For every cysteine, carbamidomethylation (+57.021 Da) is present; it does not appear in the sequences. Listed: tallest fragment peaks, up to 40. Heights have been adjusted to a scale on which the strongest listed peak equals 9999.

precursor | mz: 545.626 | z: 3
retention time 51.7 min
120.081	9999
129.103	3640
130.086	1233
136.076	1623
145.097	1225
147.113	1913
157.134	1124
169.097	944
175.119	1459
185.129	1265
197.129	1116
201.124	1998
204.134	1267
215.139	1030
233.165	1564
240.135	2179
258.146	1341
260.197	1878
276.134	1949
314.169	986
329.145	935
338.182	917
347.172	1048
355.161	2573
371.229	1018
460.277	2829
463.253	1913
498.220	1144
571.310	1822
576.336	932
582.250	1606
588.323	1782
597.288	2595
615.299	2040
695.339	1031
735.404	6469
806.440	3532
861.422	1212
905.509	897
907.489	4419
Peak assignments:
147.113: y1 +K
260.197: y2 +L
460.277: y4 +AE
735.404: y6 +FQ
806.440: y7 +A
907.489: y8 +T
258.146: b2 +EK
615.299: b5 +EEV
129.103: y1-18
130.086: y1-17
371.229: y3-18
571.310: y5-17
240.135: b2-18
498.220: b4-18
597.288: b5-18
197.129: IT-18 internal
215.139: IT internal
276.134: FQ internal
314.169: AEL internal
329.145: QAE internal
347.172: AFQ internal
120.081: imm(F)
Best candidate: EKEEVITAFQAELK 0.99
Intensity explained: 69%; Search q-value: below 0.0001

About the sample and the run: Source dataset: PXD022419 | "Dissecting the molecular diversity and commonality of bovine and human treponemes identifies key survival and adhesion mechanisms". Experimental condition: organism: Treponema phagedenis; material: cell pellet. The digesting enzyme was trypsin. Recorded on Q Exactive.